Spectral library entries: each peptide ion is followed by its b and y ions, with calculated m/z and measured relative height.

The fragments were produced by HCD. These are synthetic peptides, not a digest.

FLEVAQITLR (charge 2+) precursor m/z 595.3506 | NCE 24
175.1190[7] (y1)
261.1598[55] (b2)
288.2030[6] (y2)
315.7003[2] (y5++)
389.2507[16] (y3)
390.2024[39] (b3)
400.7531[2] (y7++)
465.2744[7] (y8++)
489.2708[14] (b4)
502.3347[13] (y4)
521.8164[4] (y9++)
560.3079[7] (b5)
630.3933[26] (y5)
688.3665[3] (b6)
701.4304[69] (y6)
800.4988[50] (y7)
902.4982[2] (b8)
929.5414[100] (y8)
1042.6255[5] (y9)

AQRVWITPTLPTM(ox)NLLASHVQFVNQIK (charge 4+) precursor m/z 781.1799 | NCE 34
147.1128[51] (y1)
200.1030[7] (b2)
260.1969[16] (y2)
301.1870[9] (y5++)
356.2041[20] (b3)
428.2454[33] (b7++)
455.2725[11] (b4)
476.7718[19] (b8++)
502.2984[28] (y4)
527.2957[12] (b9++)
556.8142[11] (y9++)
601.3668[13] (y5)
641.3518[39] (b5)
652.6839[35] (y17+++)
690.3786[18] (y18+++)
692.3908[21] (y12++)
748.4352[27] (y6)
754.4359[63] (b6)
756.4056[14] (b13++)
756.4120[14] (y20+++)
813.4271[11] (b14++)
855.4835[100] (b7)
876.4938[31] (y7)
879.4720[12] (y15++)
975.5622[15] (y8)
978.5222[40] (y17++)
1053.5840[43] (b9)
1166.6681[40] (b10)
1199.6531[19] (y10)
1270.6902[27] (y11)
1383.7542[17] (y24++)
1383.7743[17] (y12)

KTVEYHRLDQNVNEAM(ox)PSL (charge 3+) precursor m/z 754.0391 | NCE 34
110.0706[4] (Imm-H)
132.1019[3] (y1)
219.1339[26] (y2)
230.1499[2] (b2)
316.1867[100] (y3)
329.2183[1] (b3)
457.7458[1] (b7++)
458.2609[2] (b4)
463.2221[3] (y4)
514.2878[1] (b8++)
571.8013[3] (b9++)
621.3243[2] (b5)
635.8306[3] (b10++)
692.8521[17] (b11++)
742.3862[18] (b12++)
758.3832[2] (b6)
799.4077[18] (b13++)
863.9290[22] (b14++)
899.4476[24] (b15++)
914.4843[2] (b7)
972.9653[7] (b16++)
1027.5684[1] (b8)
1142.5953[4] (b9)
1270.6538[2] (b10)
1384.6968[1] (b11)

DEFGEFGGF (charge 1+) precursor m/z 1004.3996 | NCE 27
166.0863[21] (y1)
223.1077[46] (y2)
245.0768[88] (b2)
280.1292[35] (y3)
392.1452[61] (b3)
427.1976[91] (y4)
449.1667[84] (b4)
556.2402[8] (y5)
578.2093[100] (b5)
613.2617[21] (y6)
725.2777[25] (b6)
760.3301[37] (y7)
782.2991[17] (b7)
839.3206[22] (b8)

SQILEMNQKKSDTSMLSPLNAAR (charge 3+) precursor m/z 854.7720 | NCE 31
175.1190[9] (y1)
216.0979[100] (b2)
321.1901[5] (y6++)
329.1819[41] (b3)
364.7061[2] (y7++)
431.2361[4] (y4)
442.2660[6] (b4)
544.3202[4] (y5)
571.3086[5] (b5)
641.3729[45] (y6)
701.8534[3] (b12++)
702.3491[5] (b6)
728.4050[51] (y7)
745.8852[4] (y14++)
809.9327[4] (y15++)
816.3920[2] (b7)
841.4890[31] (y8)
873.9620[2] (y16++)
917.9555[2] (b16++)
930.9835[6] (y17++)
961.4715[2] (b17++)
972.5295[13] (y9)
996.5037[14] (y18++)
1059.5615[11] (y10)
1061.0250[18] (y19++)
1117.5670[22] (y20++)
1160.6093[14] (y11)
1174.1090[12] (y21++)
1275.6361[6] (y12)
1362.6682[19] (y13)
1490.7632[10] (y14)
1618.8582[2] (y15)

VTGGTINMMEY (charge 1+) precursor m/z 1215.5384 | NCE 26
416.2140[10] (b5)
442.1642[11] (y3)
529.2980[29] (b6)
643.3409[44] (b7)
687.2477[30] (y5)
774.3815[100] (b8)
800.3317[9] (y6)
905.4219[59] (b9)
1015.4223[17] (y9)
1034.4645[67] (b10)
1116.4700[11] (y10)

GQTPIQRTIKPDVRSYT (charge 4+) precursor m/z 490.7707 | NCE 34
120.0655[27] (y1)
186.0873[61] (b2)
283.1288[1] (y2)
287.1350[10] (b3)
419.2087[67] (y7++)
441.7432[1] (b8++)
445.9175[2] (y11+++)
483.2562[16] (y8++)
488.6037[8] (y12+++)
526.2984[16] (y13+++)
558.6493[100] (y14+++)
559.9847[2] (b15+++)
590.3220[2] (y10++)
592.3318[30] (y15+++)
625.3304[81] (y5)
668.3726[5] (y11++)
732.4019[28] (y12++)
740.3574[22] (y6)
788.9439[33] (y13++)
837.4101[86] (y7)
965.5051[9] (y8)

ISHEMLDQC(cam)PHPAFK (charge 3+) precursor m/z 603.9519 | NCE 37
147.1128[24] (y1)
183.1128[2] (y3++)
201.1234[5] (b2)
294.1812[30] (y2)
300.1686[2] (y5++)
338.1823[17] (b3)
348.6950[7] (y6++)
365.2183[13] (y3)
413.6918[2] (b7++)
428.7104[1] (y7++)
462.2711[100] (y4)
467.2249[22] (b4)
598.2654[25] (b5)
599.3300[9] (y5)
606.7952[2] (y10++)
672.3154[2] (y11++)
674.7923[2] (b11++)
696.3828[38] (y6)
711.3494[11] (b6)
736.8367[1] (y12++)
826.3763[14] (b7)
856.4134[8] (y7)
954.4349[5] (b8)
984.4720[4] (y8)
1099.4989[11] (y9)
1114.4656[1] (b9)
1212.5830[5] (y10)